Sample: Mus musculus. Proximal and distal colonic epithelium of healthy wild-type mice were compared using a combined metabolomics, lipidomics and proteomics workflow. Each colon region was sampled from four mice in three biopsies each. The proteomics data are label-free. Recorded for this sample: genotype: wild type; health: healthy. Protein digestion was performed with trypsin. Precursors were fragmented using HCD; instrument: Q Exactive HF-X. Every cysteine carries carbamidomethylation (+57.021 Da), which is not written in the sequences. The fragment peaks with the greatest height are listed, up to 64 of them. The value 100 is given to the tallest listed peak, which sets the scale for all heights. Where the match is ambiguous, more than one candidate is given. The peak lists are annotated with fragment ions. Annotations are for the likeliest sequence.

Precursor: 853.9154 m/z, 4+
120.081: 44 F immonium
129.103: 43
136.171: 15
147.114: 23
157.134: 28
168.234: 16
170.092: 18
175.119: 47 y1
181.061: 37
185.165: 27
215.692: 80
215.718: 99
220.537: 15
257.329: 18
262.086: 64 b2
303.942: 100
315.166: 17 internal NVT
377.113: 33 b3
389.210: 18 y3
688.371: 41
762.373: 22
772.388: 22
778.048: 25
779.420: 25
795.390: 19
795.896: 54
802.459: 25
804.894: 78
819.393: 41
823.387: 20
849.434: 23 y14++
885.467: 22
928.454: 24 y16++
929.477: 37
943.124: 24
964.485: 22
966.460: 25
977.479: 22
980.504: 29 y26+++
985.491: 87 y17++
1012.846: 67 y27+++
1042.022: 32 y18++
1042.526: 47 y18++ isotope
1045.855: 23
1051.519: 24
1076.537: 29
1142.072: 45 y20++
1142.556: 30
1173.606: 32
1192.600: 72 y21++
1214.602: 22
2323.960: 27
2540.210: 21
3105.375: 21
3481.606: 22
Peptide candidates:
1. NM(ox)DPLNDNVTSLLNASSDKFVADLW(kyn)KDVDR: 35%
Precursor neutral mass: 3411.632 Da